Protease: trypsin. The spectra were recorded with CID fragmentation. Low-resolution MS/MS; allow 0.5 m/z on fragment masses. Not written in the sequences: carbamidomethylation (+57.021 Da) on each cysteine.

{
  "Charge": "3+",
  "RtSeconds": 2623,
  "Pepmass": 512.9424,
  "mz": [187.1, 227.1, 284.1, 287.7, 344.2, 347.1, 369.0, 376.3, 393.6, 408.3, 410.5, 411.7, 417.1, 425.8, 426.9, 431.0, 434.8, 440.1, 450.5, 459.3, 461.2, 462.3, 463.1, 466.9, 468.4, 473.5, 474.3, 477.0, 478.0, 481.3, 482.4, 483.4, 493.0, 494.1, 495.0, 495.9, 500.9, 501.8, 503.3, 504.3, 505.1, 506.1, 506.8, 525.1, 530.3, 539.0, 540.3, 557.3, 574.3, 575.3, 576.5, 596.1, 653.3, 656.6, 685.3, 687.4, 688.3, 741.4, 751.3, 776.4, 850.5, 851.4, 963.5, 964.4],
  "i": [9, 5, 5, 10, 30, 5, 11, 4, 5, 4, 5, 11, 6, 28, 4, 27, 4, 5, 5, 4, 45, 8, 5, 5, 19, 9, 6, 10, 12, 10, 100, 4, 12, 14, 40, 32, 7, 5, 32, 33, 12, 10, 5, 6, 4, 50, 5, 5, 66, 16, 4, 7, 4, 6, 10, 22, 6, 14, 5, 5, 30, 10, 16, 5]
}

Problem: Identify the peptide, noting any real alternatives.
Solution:
  GLLHSDQVLINDGR (0.99)

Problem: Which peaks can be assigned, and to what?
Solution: 287.7 is y5++, 344.2 is y6++, 347.1 is y3+, 376.3 is b7++, 425.8 is b8++, 461.2 is y4+, 462.3 is y4+ isotope, 473.5 is b9-H2O++, 482.4 is b9++, 494.1 is y13+++, 539.0 is b10++, 557.3 is y5-NH3+, 574.3 is y5+, 575.3 is y5+ isotope, 653.3 is b12++, 687.4 is y6+, 688.3 is y6+ isotope, 751.3 is b7+, 850.5 is b8+, 851.4 is b8+ isotope, 963.5 is b9+, 964.4 is b9+ isotope

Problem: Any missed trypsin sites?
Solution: No missed sites.

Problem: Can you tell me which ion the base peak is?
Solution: m/z 482.4 is b9++: the first 9 residues (GLLHSDQVL), charge 2+.